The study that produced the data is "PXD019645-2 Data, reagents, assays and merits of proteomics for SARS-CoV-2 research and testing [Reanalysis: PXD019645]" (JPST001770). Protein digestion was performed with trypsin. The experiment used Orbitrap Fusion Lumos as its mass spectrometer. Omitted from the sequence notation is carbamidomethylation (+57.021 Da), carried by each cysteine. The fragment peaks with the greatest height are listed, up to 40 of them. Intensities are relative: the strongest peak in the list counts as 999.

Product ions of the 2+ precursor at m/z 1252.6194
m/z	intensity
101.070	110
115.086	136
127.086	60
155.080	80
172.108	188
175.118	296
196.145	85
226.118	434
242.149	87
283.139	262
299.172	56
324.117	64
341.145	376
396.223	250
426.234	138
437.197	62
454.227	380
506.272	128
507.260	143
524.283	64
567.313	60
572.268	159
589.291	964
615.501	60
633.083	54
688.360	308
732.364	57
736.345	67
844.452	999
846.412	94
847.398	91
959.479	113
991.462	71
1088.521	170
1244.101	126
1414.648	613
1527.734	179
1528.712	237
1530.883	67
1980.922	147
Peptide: QLGPQPQDIIYYEDGVVPTTDR - 99%
Elemental formula: C111H170N28O38; Mass error: +0.5 ppm; Backbone bonds with an ion: 12 of 21; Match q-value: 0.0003; Neutral mass: 2503.224 Da; Stretches of unproven order: Q1-L2, P6-I9, G15-V16, P18-D21
Annotated peaks: 101.070 -> a1 | 127.086 -> int(GP-CO) | 155.080 -> int(GP) | 175.118 -> y1 | 226.118 -> int(PQ) | 242.149 -> b2 | 283.139 -> int(GPQ) | 299.172 -> b3 | 341.145 -> int(PQD) | 396.223 -> b4 | 454.227 -> int(PQDI) | 506.272 -> b5-H2O | 507.260 -> b5-NH3 | 524.283 -> b5 | 567.313 -> int(PQDII) | 572.268 -> y5-NH3 | 589.291 -> y5 | 688.360 -> y6 | 732.364 -> b7-NH3 | 844.452 -> y8 | 846.412 -> b8-H2O | 847.398 -> b8-NH3 | 959.479 -> y9 | 1088.521 -> y10 | 1244.101 -> p-NH3^2 | 1414.648 -> y12 | 1527.734 -> y13